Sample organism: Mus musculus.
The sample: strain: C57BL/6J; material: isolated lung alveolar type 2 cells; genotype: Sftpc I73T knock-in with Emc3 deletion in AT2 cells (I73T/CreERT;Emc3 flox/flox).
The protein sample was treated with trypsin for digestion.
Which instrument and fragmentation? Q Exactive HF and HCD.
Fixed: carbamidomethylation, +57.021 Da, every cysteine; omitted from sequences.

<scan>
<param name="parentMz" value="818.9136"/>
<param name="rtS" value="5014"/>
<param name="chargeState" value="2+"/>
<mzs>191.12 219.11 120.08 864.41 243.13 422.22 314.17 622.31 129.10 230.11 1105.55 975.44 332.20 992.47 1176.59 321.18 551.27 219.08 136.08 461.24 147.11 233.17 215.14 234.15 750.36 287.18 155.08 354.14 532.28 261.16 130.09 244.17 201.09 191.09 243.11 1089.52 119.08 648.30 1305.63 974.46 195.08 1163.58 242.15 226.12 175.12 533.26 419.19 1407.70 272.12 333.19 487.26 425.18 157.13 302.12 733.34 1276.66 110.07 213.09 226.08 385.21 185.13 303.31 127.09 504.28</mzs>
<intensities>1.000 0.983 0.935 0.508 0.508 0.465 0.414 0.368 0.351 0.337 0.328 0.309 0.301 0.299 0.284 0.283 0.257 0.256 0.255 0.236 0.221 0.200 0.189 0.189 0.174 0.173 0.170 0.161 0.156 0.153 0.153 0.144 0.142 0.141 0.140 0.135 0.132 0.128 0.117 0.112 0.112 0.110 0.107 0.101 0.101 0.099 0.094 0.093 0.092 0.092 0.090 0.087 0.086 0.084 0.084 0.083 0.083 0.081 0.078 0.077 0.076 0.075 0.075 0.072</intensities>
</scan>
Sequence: AFLEALQNQAETSSK - high, 99%
Molecular formula: C70H113N19O26; Calculated mass: 1635.8104 Da; Error: +1.4 ppm; Observed mass: 1635.813 Da
Peak assignments: y1 (147.11), y2 (234.15), y3 (321.18), y4 (422.22), y5 (551.27), y6 (622.31), y7 (750.36), y8 (864.41), y9 (992.47), y10 (1105.55), y11 (1176.59), y12 (1305.63), b2 (219.11), b3 (332.20), b4 (461.24), b5 (532.28), y1-H2O (129.10), y1-NH3 (130.09), y5-H2O (533.26), y7-NH3 (733.34), y9-H2O (974.46), y9-NH3 (975.44), a2 (191.12), a5 (504.28), int AL-CO (157.13), int AL (185.13), int EA (201.09), int LE-CO (215.14), int FL-CO (233.17), int LQ (242.15), int QN (243.11), int LE (243.13), int FL (261.16), int LEA (314.17), imm(F) (120.08)